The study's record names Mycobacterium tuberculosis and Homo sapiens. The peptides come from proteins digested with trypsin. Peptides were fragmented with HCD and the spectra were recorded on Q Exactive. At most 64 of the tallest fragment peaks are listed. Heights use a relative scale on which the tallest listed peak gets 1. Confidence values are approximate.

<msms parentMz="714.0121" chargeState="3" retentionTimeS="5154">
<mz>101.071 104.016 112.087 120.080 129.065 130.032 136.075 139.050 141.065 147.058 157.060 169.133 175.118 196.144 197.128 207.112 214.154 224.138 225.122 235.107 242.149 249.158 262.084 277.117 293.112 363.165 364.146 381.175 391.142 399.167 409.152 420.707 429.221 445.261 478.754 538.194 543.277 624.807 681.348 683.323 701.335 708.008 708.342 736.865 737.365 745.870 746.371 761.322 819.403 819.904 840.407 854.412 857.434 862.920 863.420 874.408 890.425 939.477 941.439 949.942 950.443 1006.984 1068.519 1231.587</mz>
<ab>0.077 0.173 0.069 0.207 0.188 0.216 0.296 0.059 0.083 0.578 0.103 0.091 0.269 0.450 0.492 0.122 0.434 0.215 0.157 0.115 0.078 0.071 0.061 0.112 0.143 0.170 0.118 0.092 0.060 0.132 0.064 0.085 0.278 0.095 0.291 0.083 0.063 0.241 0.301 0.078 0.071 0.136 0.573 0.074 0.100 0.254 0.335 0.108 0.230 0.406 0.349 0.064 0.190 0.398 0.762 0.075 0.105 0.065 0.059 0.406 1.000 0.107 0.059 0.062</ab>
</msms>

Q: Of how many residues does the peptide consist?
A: Peptide length = 16 residues.

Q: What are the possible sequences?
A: QLC(pam)SFEIYEVPWENRR [probable, 90%]

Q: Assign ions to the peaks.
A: 175.118 -> y1 | 445.261 -> y3 | 857.434 -> y6 | 429.221 -> y6++ | 478.754 -> y7++ | 543.277 -> y8++ | 624.807 -> y9++ | 681.348 -> y10++ | 745.870 -> y11++ | 819.403 -> y12++ | 862.920 -> y13++ | 949.942 -> y14++ | 242.149 -> b2 | 840.407 -> y6-NH3 | 420.707 -> y6-NH3++ | 939.477 -> y7-NH3 | 1068.519 -> y8-NH3 | 1231.587 -> y9-NH3 | 736.865 -> y11-H2O++ | 854.412 -> y13-NH3++ | 224.138 -> b2-H2O | 225.122 -> b2-NH3 | 399.167 -> b3-NH3 | 761.322 -> b6-H2O | 874.408 -> b7-H2O | 101.071 -> a1 | 214.154 -> a2 | 708.008 -> precursor-H2O+++ | 708.342 -> precursor-NH3+++ | 169.133 -> VP-CO internal | 197.128 -> VP internal | 207.112 -> SF-CO internal | 235.107 -> SF internal | 262.084 -> C(pam)S internal | 277.117 -> FE internal | 293.112 -> YE internal | 364.146 -> SFE internal | 391.142 -> C(pam)SF-H2O internal | 409.152 -> C(pam)SF internal | 538.194 -> C(pam)SFE internal | 683.323 -> PWENR internal | 112.087 -> imm. R-NH3 | 120.080 -> imm. F | 136.075 -> imm. Y | 737.365 -> y11-H2O++ iso1 | 746.371 -> y11++ iso1 | 819.904 -> y12++ iso1 | 863.420 -> y13++ iso1